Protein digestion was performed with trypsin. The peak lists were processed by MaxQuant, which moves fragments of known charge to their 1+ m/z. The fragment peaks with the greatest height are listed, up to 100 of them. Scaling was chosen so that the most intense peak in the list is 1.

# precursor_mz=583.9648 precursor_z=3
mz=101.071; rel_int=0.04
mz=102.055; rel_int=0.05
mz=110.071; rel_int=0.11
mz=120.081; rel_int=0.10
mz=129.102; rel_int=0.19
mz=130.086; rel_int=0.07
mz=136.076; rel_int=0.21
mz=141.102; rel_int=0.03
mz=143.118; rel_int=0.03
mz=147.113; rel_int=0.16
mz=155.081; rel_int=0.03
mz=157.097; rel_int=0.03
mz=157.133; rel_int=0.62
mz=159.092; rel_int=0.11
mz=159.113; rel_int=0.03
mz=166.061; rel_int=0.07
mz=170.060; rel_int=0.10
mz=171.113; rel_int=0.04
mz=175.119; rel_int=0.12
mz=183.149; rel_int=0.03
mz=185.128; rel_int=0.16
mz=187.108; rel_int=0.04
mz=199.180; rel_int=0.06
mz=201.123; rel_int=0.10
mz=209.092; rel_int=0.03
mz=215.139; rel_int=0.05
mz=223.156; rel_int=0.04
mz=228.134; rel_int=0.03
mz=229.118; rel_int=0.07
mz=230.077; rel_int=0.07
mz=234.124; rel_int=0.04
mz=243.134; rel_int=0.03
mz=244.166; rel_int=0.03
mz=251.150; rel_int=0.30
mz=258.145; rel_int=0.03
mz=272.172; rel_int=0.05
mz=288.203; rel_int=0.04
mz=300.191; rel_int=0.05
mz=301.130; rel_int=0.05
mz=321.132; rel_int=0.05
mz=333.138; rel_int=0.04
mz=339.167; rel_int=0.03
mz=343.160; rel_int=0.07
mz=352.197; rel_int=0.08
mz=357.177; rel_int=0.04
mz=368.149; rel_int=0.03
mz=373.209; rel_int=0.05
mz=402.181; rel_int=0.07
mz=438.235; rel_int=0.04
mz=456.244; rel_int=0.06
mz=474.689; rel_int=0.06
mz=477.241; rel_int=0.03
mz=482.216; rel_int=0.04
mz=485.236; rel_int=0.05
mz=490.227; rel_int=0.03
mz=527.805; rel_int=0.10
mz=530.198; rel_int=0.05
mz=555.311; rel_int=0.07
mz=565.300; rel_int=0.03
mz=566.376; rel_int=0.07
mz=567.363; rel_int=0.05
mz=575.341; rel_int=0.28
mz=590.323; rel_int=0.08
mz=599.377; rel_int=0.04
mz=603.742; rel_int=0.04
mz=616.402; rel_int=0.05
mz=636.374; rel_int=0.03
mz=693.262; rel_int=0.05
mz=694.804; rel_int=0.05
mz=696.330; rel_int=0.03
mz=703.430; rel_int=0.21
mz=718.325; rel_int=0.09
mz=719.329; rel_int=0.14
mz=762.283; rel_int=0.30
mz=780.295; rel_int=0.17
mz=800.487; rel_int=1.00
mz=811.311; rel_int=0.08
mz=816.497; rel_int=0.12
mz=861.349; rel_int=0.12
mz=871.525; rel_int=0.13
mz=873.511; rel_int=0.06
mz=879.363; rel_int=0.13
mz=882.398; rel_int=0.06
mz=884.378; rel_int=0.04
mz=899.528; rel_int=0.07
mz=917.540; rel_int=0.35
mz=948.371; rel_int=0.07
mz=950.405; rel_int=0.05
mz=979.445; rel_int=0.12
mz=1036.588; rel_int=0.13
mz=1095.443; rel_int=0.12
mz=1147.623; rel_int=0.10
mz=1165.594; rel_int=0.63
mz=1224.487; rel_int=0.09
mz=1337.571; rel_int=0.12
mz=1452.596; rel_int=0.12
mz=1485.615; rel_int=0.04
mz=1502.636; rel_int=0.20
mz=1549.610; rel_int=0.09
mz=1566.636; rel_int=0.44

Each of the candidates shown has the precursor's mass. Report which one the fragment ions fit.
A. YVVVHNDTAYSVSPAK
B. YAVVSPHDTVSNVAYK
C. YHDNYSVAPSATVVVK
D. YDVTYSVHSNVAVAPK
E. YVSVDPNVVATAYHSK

C, that is, YHDNYSVAPSATVVVK. b and y ions matched: 1 for A, 1 for B, 11 for C, 2 for D and 1 for E.

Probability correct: 99%
Fragment matches: y1 = 147.113; y6 = 616.402; y7 = 703.430; y8 = 800.487; y9 = 871.525; b2 = 301.130; b4 = 530.198; b5 = 693.262; b6 = 780.295; b7 = 879.363; b8 = 950.405; y1-H2O = 129.102; y1-NH3 = 130.086; y6-NH3 = 599.377; y6-NH3++ = 300.191; b6-H2O = 762.283; b7-H2O = 861.349; b13-NH3++ = 694.804; internal SVA = 258.145; internal PSAT = 357.177; internal PSATV = 456.244; internal PSATVV = 555.311; imm(H) = 110.071; imm(Y) = 136.076